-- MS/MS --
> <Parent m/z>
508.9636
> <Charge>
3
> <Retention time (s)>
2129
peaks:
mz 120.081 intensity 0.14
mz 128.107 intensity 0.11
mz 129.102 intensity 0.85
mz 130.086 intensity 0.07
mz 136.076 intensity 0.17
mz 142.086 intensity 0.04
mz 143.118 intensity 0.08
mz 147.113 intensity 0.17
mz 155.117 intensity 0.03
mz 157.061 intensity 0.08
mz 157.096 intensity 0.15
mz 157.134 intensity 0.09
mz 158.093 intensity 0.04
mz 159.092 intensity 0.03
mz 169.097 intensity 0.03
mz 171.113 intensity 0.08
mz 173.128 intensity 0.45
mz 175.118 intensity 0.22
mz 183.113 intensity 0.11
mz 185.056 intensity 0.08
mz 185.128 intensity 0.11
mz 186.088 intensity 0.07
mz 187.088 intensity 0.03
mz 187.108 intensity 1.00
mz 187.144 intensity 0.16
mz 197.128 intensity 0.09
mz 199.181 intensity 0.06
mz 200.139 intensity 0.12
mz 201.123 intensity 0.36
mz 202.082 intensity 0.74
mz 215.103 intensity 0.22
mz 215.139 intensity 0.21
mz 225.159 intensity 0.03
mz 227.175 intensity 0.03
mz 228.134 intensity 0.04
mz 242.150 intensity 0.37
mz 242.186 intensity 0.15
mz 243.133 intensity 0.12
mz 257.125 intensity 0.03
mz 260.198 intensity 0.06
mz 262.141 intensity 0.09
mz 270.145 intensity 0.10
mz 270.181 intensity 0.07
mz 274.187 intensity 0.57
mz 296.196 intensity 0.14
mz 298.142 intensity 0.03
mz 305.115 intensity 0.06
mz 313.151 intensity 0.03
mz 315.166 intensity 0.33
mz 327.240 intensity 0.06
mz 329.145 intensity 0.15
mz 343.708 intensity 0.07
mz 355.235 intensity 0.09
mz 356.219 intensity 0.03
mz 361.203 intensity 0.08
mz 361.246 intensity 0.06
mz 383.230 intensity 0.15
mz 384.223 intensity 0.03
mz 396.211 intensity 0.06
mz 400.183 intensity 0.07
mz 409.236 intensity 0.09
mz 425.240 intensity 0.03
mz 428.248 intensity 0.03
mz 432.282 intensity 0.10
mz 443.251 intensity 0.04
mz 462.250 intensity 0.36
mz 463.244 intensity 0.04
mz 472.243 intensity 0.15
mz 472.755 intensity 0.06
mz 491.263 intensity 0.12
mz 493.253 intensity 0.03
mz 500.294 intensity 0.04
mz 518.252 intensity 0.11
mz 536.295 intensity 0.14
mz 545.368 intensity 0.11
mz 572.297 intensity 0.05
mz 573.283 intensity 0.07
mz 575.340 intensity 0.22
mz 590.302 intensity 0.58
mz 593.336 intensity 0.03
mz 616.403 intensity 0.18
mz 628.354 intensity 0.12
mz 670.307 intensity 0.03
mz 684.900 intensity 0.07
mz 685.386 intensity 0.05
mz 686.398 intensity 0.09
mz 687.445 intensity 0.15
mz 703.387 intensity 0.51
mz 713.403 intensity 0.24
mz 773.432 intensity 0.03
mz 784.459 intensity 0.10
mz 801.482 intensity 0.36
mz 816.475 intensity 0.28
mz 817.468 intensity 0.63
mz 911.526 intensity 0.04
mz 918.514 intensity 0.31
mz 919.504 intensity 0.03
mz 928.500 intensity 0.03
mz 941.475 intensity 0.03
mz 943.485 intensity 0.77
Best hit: VGLALKPGTGIEDVR
Confidence: near certain
Close rivals: none in contention
PTMs: none
Organism: Psylliodes chrysocephalus
Observed mass: 1523.869 Da
Fragment matches: 175.12 [y1], 274.19 [y2], 518.25 [y4], 943.49 [y9], 472.24 [y9^2], 536.30 [y10^2], 628.35 [y12^2], 684.90 [y13^2], 713.40 [y14^2], 157.10 [b2], 270.18 [b3], 158.09 [y1-NH3], 463.24 [y9-H2O^2], 129.10 [a2], 242.19 [a3], 242.15 [int. GLA], 313.15 [int. PGTG], 355.24 [int. GLAL], 384.22 [int. KPGT]
Probably co-isolated: SNLLQTWR, 2+, precursor 509.28. Ions: 202.08 [b2], 315.17 [b3], 428.25 [b4], 590.30 [y4], 703.39 [y5], 816.48 [y6]

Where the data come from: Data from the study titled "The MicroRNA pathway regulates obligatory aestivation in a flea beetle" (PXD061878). Species sampled: Psylliodes chrysocephalus. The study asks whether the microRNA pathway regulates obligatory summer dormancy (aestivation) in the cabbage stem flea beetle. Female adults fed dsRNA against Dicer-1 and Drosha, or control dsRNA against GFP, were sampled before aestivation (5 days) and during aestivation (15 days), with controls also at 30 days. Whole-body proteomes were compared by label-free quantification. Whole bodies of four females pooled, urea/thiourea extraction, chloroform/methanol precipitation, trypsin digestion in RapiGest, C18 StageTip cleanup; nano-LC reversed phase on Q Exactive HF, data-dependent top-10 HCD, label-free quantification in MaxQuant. Sample conditions: material: whole body, adult females (pool of 4). Cleaved with trypsin. Fragmented using HCD.